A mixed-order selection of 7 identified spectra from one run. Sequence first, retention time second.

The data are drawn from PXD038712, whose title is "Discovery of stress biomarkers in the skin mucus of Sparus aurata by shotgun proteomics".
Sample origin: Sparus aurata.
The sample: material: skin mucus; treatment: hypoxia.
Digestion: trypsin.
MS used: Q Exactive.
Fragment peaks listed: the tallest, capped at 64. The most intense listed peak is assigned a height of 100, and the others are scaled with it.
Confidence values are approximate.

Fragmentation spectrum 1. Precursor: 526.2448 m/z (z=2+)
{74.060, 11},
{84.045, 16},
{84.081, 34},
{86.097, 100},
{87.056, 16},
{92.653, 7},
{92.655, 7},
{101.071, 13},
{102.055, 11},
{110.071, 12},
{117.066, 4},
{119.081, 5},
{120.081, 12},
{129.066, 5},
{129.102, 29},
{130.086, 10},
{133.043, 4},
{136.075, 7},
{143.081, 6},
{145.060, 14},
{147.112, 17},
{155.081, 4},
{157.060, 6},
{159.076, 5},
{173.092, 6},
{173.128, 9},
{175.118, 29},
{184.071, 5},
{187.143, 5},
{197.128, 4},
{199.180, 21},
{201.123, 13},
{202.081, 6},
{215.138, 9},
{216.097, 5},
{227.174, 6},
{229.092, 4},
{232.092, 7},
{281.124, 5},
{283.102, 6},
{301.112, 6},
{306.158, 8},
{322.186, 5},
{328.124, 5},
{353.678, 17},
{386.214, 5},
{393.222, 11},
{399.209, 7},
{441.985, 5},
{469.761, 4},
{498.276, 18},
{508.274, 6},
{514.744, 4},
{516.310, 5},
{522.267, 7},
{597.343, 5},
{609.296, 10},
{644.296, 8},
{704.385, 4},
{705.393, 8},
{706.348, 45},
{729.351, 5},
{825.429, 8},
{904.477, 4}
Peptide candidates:
* SGSNPSEAFR	confident
Labelled peaks: imm E-H2O 84.05, imm N 87.06, imm E 102.06, a2 117.07, imm F 120.08, b2 145.06, y1 175.12, b3 232.09, y2 322.19, b4-H2O 328.12, y6++ 353.68, y3 393.22, y4 522.27, y5 609.30, y6 706.35
Eluted at 24.3 min

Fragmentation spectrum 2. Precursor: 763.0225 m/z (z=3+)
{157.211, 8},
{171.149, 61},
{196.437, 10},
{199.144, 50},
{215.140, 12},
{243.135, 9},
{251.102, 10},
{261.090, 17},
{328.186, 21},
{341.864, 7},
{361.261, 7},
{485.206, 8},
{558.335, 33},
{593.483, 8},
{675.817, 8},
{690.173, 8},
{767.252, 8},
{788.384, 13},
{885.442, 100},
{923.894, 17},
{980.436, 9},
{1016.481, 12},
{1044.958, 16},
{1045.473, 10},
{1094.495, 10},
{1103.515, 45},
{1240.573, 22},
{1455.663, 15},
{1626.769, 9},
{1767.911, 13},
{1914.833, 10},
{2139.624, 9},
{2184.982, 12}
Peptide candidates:
* VVELMEMSQHSMPDDALQAR	confident
Labelled peaks: a2 171.15, b2 199.14, internal EL-CO 215.14, internal EL 243.14, internal ME 261.09, b3 328.19, y5 558.34, y12-H2O++ 675.82, y7 788.38, y8 885.44, y16++ 923.89, y17++ 980.44, y9 1016.48, y18++ 1044.96, y19++ 1094.50, y10 1103.52, y11 1240.57, y13 1455.66
Eluted at 92.0 min

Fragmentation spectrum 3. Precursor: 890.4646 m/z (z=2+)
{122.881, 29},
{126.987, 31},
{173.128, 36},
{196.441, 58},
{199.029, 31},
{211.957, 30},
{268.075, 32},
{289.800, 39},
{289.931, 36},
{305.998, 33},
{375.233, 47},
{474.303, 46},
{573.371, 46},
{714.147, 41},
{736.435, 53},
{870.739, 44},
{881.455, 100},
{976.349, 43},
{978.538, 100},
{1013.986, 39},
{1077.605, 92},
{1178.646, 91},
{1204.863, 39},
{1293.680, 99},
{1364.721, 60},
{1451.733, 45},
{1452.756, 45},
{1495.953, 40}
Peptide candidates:
* ISQSADTVNQYVVSLR	confident
Labelled peaks: a2 173.13, y3 375.23, y4 474.30, y5 573.37, y6 736.44, p-H2O++ 881.46, y8 978.54, y9 1077.61, y10 1178.65, y11 1293.68, y12 1364.72
Eluted at 84.8 min

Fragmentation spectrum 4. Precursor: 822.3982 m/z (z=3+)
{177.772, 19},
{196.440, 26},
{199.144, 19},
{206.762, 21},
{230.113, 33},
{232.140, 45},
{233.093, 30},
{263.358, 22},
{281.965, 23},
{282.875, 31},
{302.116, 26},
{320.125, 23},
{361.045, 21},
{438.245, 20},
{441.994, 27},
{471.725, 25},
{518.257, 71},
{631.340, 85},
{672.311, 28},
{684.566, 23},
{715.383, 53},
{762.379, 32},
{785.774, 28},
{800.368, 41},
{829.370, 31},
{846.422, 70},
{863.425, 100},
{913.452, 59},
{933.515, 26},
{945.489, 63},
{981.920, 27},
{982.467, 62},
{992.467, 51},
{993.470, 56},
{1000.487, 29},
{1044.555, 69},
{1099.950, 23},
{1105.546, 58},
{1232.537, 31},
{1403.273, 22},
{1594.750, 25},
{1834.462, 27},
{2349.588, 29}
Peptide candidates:
* ATTHFNQLSMTQLETMINQEK	confident
Labelled peaks: internal SMT-H2O 302.12, internal SMT 320.13, y4 518.26, y5 631.34, b6 672.31, y6 762.38, b7 800.37, y7 863.43, b8 913.45, b9-H2O 982.47, y8 992.47, y8 13C 993.47, b9 1000.49, y9 1105.55
Eluted at 115.1 min

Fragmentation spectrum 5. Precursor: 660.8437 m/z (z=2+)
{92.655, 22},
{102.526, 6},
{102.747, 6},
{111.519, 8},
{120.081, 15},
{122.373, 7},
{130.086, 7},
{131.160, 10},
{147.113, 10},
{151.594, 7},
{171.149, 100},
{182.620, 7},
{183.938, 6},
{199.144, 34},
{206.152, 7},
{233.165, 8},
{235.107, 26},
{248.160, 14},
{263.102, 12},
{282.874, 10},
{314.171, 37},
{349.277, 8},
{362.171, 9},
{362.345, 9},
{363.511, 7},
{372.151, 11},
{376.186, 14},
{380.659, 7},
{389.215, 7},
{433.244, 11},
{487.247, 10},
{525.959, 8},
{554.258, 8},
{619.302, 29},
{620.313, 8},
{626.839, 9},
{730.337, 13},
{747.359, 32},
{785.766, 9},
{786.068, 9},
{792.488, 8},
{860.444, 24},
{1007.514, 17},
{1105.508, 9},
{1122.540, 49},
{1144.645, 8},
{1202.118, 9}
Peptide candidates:
* VVDFLQDQQTK	confident
Labelled peaks: imm F 120.08, y1-NH3 130.09, y1 147.11, a2 171.15, b2 199.14, internal DF-CO 235.11, y2 248.16, internal DF 263.10, b3 314.17, internal VDF 362.17, internal QDQ 372.15, internal DFL 376.19, internal FLQ 389.22, y4-NH3 487.25, y5 619.30, y6-NH3 730.34, y6 747.36, y7 860.44, y8 1007.51, y9-NH3 1105.51, y9 1122.54
Eluted at 61.6 min

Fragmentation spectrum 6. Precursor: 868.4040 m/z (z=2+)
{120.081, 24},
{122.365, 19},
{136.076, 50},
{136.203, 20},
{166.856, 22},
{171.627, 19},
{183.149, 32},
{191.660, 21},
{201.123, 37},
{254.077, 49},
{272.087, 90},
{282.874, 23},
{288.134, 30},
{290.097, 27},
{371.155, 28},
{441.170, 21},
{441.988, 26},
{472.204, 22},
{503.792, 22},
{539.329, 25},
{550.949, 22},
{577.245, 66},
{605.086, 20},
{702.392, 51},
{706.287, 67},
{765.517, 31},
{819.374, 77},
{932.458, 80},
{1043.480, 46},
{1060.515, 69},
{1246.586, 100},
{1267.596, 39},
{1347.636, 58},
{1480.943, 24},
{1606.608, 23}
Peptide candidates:
* DSSVTWQLLEGDEEK	confident
Labelled peaks: internal VT 201.12, b3-H2O 272.09, internal TW 288.13, b3 290.10, b4-H2O 371.16, b5-H2O 472.20, y5 577.25, y6 706.29, y7 819.37, y8 932.46, y9-NH3 1043.48, y9 1060.52, y10 1246.59, y11 1347.64
Eluted at 109.9 min

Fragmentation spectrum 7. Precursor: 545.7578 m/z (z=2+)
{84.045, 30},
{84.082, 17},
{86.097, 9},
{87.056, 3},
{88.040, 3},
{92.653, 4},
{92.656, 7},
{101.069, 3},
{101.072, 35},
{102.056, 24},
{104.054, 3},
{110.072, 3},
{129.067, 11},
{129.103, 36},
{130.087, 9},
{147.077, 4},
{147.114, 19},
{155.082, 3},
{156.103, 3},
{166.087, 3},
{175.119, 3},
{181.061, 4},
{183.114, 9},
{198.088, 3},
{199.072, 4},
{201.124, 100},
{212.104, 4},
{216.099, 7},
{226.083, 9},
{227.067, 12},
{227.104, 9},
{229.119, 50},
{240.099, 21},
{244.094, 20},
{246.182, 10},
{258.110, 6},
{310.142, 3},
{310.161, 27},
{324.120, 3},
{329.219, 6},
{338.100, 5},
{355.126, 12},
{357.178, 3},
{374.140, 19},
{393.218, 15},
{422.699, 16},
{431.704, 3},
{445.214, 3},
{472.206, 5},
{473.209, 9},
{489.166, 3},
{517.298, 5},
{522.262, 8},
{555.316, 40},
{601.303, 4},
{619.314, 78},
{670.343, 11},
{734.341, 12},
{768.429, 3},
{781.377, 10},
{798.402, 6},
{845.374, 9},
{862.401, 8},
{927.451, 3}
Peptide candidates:
* VEQDPEM[Oxidation]VK	confident
Labelled peaks: imm E-H2O 84.05, imm K-NH3 84.08, imm D 88.04, imm Q 101.07, imm E 102.06, imm M 104.05, y1-H2O 129.10, y1-NH3 130.09, y1 147.11, a2 201.12, internal QD-CO 216.10, internal PE 227.10, b2 229.12, internal EQ-H2O 240.10, internal QD 244.09, y2 246.18, internal EQ 258.11, y5++ 310.16, y3-CH4SO 329.22, b3 357.18, internal PEM[Oxidation] 374.14, y3 393.22, y7-H2O++ 422.70, y7++ 431.70, b4 472.21, internal PEM[Oxidation]V 473.21, internal DPEM[Oxidation] 489.17, y4 522.26, y5-CH4SO 555.32, y5-H2O 601.30, y5 619.31, y6-CH4SO 670.34, y6 734.34, y7-CH4SO 798.40, y7-NH3 845.37, y7 862.40, y8-CH4SO 927.45
Eluted at 19.4 min